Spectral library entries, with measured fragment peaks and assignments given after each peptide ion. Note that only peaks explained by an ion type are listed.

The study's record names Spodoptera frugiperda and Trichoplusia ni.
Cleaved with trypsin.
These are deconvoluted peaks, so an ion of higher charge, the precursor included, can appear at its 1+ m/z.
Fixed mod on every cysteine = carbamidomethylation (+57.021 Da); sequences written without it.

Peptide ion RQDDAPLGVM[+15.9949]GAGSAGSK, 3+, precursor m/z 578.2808
129.102;5.6 [y1-H2O]
205.065;2.0 [M[+15.9949]G internal]
291.167;4.4 [y3]
362.205;5.9 [y4]
408.718;2.1 [y10-CH4SO^2]
427.212;6.2 [b8^2]
440.715;2.7 [y10^2]
506.260;15.3 [y6]
515.223;18.4 [b4]
586.258;69.8 [b5]
634.315;57.6 [y8]
683.310;18.8 [b6]
717.352;38.2 [y9-CH4SO]
768.402;15.4 [a7]
781.352;49.6 [y9]
796.390;22.1 [b7]
853.417;100.0 [b8]
873.446;13.2 [y11-CH4SO]
880.422;2.4 [y10]
937.443;17.8 [y11]
952.485;20.8 [b9]
Estimated confidence: 99%

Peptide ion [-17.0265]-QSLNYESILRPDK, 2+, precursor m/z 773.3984
136.076;22.7 [imm(Y)]
147.113;8.0 [y1]
228.135;15.4 [LN internal]
312.155;9.5 [b3]
359.192;25.3 [y3]
426.200;43.2 [b4]
515.297;24.8 [y4]
589.258;29.5 [b5]
628.378;23.2 [y5]
741.463;20.7 [y6]
828.495;100.0 [y7]
939.530;9.3 [y8-H2O]
957.542;97.2 [y8]
1120.601;58.5 [y9]
1187.598;17.8 [b10]
1545.801;96.9 [prec]
Estimated confidence: 99%

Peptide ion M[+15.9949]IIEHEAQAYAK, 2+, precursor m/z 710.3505
136.076;10.5 [imm(Y)]
147.113;7.8 [y1]
200.139;7.6 [y2-H2O]
218.151;8.8 [y2]
233.131;27.5 [a2]
459.230;6.8 [y8^2]
780.394;7.9 [y7]
1039.492;11.6 [b9]
1159.577;8.7 [y10]
1419.695;100.0 [prec]
Estimated confidence: 99%